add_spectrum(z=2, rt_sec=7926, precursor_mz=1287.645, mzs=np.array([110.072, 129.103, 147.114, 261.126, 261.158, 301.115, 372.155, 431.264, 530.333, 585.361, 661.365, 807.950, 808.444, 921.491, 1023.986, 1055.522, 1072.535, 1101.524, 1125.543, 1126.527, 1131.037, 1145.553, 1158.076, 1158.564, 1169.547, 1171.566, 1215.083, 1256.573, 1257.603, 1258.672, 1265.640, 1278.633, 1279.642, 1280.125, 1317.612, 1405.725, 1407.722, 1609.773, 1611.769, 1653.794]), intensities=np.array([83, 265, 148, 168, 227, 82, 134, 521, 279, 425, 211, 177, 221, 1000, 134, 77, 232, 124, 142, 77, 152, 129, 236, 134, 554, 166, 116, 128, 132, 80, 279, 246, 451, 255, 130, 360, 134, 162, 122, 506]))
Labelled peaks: 110.072 [H immonium], 129.103 [y(1)-H2O], 147.114 [y(1)], 261.126 [int(PY)], 261.158 [y(2)], 431.264 [y(4)], 530.333 [y(5)], 921.491 [y(8)], 1169.547 [b(10)], 1258.672 [y(11)], 1278.633 [p-H2O²⁺], 1405.725 [y(12)], 1653.794 [b(14)]
Top hit: TPEELQAERN[Deamidated]FHTVPYMVGINK
ID confidence: 85%
Not ruled out: other (prob. 15%)
Monoisotopic mass: 2573.2584 Da; Bond coverage: 7 of 21; Protein's organism: Homo sapiens; Neutral mass: 2573.275 Da; Order not fixed by the main ion series: T1-N10, H12-V14, P15-M17, G19-I20

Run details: The sample originates from Homo sapiens. Experimental condition: method: Q Exactive, LC-MS/MS. The digest was prepared with trypsin. Fragmentation = HCD.